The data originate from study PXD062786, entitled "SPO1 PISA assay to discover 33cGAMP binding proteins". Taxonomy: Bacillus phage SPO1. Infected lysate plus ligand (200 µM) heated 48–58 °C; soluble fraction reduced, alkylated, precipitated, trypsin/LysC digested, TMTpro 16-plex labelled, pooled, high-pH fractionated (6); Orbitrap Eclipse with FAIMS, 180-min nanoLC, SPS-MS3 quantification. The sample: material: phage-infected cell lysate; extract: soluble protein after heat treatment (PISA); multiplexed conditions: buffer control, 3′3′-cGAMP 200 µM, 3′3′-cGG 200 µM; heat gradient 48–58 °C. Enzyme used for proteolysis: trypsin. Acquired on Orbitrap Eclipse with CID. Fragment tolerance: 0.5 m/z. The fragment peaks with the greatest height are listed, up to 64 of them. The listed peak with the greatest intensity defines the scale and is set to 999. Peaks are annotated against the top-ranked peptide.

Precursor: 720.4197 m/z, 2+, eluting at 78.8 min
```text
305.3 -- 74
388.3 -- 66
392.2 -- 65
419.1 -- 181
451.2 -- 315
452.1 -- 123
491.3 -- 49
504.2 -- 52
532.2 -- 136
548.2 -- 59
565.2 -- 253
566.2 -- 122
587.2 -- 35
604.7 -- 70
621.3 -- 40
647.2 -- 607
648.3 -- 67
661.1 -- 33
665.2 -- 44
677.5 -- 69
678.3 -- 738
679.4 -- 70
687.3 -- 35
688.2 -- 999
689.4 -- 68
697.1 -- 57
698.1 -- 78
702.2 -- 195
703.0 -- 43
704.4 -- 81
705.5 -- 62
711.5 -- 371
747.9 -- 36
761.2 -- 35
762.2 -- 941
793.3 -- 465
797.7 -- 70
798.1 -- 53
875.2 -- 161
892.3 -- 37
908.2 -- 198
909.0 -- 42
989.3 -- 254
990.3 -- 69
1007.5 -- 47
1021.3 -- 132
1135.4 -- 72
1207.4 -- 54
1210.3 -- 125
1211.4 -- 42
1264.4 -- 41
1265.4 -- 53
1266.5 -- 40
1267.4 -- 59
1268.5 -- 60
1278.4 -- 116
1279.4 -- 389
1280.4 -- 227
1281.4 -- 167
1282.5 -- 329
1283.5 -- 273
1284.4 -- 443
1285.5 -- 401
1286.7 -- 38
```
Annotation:
y1 +K[TMTpro] 451.2
y2 +N 565.2
y3 +L 678.3
y4 +D 793.3
y5 +D 908.2
y6 +I 1021.3
b1 +[TMTpro]-N 419.1
b2 +I 532.2
b3 +D 647.2
b4 +D 762.2
b5 +L 875.2
b6 +N 989.3
y2-NH3 548.2
a2 504.2
p-H2O^2+ 711.5
y1 M+1 452.1
y2 M+1 566.2
b3 M+1 648.3
y3 M+1 679.4
y5 M+1 909.0
b6 M+1 990.3
Candidate peptides:
#1 [TMTpro]-NIDDLNK[TMTpro], 99%
Mods: a TMTpro tag on the N-terminus and a TMTpro tag on K7
Molecular formula: C50[13C]14H108N12[15N]4O20
Error: -2.0 ppm
Matched intensity: 50%
Bond coverage: 6 of 6
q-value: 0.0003
Observed mass: 1438.825 Da
Order not shown by the fragments: none